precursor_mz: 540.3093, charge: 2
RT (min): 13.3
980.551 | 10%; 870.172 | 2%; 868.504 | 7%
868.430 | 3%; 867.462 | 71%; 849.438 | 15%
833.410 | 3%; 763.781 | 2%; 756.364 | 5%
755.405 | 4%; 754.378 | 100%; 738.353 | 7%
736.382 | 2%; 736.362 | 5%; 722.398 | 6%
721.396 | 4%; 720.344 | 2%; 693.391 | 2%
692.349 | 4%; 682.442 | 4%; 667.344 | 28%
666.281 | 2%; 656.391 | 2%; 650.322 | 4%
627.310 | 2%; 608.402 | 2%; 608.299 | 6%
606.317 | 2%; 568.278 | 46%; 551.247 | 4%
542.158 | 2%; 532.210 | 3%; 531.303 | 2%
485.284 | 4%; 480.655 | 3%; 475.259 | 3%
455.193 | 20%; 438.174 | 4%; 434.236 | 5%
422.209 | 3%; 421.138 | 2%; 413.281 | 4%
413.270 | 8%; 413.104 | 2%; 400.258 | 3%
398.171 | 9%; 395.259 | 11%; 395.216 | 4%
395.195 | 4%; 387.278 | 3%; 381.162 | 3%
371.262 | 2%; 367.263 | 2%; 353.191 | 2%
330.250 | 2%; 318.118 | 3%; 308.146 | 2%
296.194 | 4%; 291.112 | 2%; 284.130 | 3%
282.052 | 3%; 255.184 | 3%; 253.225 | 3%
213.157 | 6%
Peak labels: 284.130 y2 +HQ | 398.171 y3 +N | 455.193 y4 +G | 568.278 y5 +L | 667.344 y6 +V | 754.378 y7 +S | 867.462 y8 +L | 434.236 y8++ | 980.551 y9 +L | 213.157 b2 +VL | 413.281 b4 +LS | 682.442 b7 +VLG | 438.174 y4-NH3 | 551.247 y5-NH3 | 650.322 y6-NH3 | 736.382 y7-H2O | 849.438 y8-H2O | 395.259 b4-H2O | 531.303 precursor-H2O++ | 413.270 internal LLSV | 422.209 internal LGNH
Proposed peptide: VLLSVLGNHQ, high
Backbone bonds with an ion: 8 of 9
Precursor neutral mass: 1078.604 Da
Specificity: one end was not made by the enzyme
Residues whose order the peaks leave open: H9-Q10

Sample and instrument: Digest: trypsin. Spectra were acquired by CID fragmentation; the instrument was timsTOF Pro.